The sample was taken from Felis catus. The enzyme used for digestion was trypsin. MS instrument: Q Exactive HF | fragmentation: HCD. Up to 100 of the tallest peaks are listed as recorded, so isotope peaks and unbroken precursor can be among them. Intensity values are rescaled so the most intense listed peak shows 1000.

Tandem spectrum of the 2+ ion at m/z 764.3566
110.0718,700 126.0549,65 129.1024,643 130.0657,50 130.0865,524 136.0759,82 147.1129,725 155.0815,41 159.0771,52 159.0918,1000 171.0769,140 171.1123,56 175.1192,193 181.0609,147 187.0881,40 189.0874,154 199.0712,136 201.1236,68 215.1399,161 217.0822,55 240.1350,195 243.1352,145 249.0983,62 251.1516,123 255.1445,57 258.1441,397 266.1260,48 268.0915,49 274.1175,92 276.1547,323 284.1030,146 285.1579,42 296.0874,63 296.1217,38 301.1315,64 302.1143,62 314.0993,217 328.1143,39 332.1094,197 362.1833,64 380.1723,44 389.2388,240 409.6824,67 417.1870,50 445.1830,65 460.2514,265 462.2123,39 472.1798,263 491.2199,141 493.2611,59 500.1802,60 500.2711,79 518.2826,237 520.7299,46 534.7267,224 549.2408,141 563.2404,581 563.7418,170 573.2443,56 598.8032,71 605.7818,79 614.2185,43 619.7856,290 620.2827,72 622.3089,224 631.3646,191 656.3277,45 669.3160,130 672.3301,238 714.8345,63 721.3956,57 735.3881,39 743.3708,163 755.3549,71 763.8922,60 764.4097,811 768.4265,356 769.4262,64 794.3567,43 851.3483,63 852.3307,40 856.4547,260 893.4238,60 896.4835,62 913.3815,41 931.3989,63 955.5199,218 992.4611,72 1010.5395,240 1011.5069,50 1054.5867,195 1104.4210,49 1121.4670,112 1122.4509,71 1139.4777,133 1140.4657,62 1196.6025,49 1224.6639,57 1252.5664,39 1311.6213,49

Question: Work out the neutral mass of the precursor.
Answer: The neutral mass is 1526.699 Da, from (m/z − 1.00728) × 2.

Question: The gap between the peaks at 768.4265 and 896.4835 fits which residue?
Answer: The two peaks differ by 128.0570; this matches glutamine (Q), residue mass 128.0586.

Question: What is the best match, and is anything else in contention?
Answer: ESDWNQHLELEK
Match probability: 99%
Next best: n/a

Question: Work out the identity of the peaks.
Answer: 110.0718: imm. H, 129.1024: y(1)-H2O, 130.0865: y(1)-NH3, 147.1129: y(1), 159.0918: imm. W, 189.0874: a(2), 199.0712: b(2)-H2O, 215.1399: internal-LE-CO, 217.0822: b(2), 243.1352: internal-LE, 251.1516: internal-HL, 258.1441: y(2)-H2O, 266.1260: internal-QH, 274.1175: internal-DW-CO, 276.1547: y(2), 301.1315: internal-WN, 302.1143: internal-DW, 314.0993: b(3)-H2O, 332.1094: b(3), 389.2388: y(3), 500.1802: b(4)-H2O, 500.2711: y(4)-H2O, 518.2826: y(4), 598.8032: y(9)++, 614.2185: b(5)-H2O, 631.3646: y(5), 656.3277: y(10)++, 755.3549: precursor-H2O++, 768.4265: y(6), 769.4262: y(6) 13C, 896.4835: y(7), 1010.5395: y(8), 1121.4670: b(9)-H2O, 1122.4509: b(9)-NH3, 1139.4777: b(9), 1196.6025: y(9), 1252.5664: b(10), 1311.6213: y(10)